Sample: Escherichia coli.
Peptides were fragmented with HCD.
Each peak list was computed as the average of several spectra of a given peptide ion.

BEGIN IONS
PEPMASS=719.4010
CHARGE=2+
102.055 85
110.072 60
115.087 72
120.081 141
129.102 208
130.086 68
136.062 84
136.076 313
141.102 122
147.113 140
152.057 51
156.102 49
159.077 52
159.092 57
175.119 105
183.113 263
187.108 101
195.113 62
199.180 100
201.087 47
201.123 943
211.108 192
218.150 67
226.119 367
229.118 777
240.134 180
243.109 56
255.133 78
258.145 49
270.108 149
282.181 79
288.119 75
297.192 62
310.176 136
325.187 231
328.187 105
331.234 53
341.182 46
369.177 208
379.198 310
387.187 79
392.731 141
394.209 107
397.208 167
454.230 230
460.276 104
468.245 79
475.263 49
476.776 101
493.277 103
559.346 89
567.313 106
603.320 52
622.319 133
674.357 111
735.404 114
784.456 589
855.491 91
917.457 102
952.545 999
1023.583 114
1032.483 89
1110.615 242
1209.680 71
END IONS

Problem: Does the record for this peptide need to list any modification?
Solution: No, nothing to report.

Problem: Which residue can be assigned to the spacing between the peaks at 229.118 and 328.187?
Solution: A residue mass of 99.068, that of valine (V), matches the observed gap of 99.069.

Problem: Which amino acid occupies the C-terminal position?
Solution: K, lysine.

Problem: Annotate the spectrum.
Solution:
| m/z | ion |
|---|---|
| 147.113 | y1 +K |
| 218.150 | y2 +A |
| 331.234 | y3 +L |
| 460.276 | y4 +E |
| 559.346 | y5 +V |
| 784.456 | y7 +PQ |
| 392.731 | y7^2+ |
| 855.491 | y8 +A |
| 952.545 | y9 +P |
| 476.776 | y9^2+ |
| 1023.583 | y10 +A |
| 1110.615 | y11 +S |
| 1209.680 | y12 +V |
| 229.118 | b2 +EV |
| 328.187 | b3 +V |
| 129.102 | y1-H2O |
| 130.086 | y1-NH3 |
| 211.108 | b2-H2O |
| 310.176 | b3-H2O |
| 397.208 | b4-H2O |
| 468.245 | b5-H2O |
| 102.055 | a1 |
| 201.123 | a2 |
| 159.077 | internal SA |
| 187.108 | internal VS |
| 226.119 | internal PQ |
| 240.134 | internal APA |
| 258.145 | internal VSA |
| 325.187 | internal PQV |
| 394.209 | internal PAPQ |
| 454.230 | internal PQVE |
| 493.277 | internal PAPQV |
| 567.313 | internal PQVEL |
| 622.319 | internal PAPQVE |

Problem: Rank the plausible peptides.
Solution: EVVSAPAPQVELAK
Probability correct: 0.99